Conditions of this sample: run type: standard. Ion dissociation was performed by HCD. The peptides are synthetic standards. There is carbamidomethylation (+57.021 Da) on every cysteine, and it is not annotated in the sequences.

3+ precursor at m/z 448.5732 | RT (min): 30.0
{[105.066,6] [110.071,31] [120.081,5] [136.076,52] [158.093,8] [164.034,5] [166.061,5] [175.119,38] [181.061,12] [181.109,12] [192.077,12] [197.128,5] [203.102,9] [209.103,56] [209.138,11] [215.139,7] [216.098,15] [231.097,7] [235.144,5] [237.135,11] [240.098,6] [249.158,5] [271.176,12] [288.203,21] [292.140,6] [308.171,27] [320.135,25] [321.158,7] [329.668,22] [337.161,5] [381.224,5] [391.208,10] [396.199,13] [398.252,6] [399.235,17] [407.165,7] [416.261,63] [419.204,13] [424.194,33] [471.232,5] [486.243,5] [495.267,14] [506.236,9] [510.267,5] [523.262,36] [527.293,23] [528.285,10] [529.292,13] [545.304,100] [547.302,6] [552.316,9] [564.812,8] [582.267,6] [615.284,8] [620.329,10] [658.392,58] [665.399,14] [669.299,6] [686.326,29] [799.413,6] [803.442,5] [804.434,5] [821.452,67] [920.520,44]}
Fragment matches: y1+ +R 175.119 | y2+ +I 288.203 | y3+ +Q 416.261 | y4+ +E 545.304 | y5+ +L 658.392 | y6+ +Y 821.452 | y7+ +V 920.520 | y8++ +H 529.292 | y9++ +A 564.812 | b2+ +SQ 216.098 | b4+ +AH 424.194 | b5+ +V 523.262 | b6+ +Y 686.326 | b7+ +L 799.413 | y1-NH3+ 158.093 | y2-NH3+ 271.176 | y3-H2O+ 398.252 | y3-NH3+ 399.235 | y4-H2O+ 527.293 | y6-H2O+ 803.442 | y10-NH3++ 620.329 | b4-NH3+ 407.165 | b5-NH3+ 506.236 | b6-NH3+ 669.299 | a4+ 396.199 | a5+ 495.267 | internal AH-CO 181.109 | internal AH 209.103 | internal HV-CO 209.138 | internal HV 237.135 | internal AHV 308.171 | internal QAH 337.161 | internal AHVY 471.232 | immonium H 110.071 | immonium Y 136.076
Hits: {"SQAHVYLEQIR": "near certain, 99%"}
Modifications: none
Formula: C59H94N18O18
Bond coverage: 9 of 10
Precursor neutral mass: 1342.698 Da
Residues the ladder does not order: S1-Q2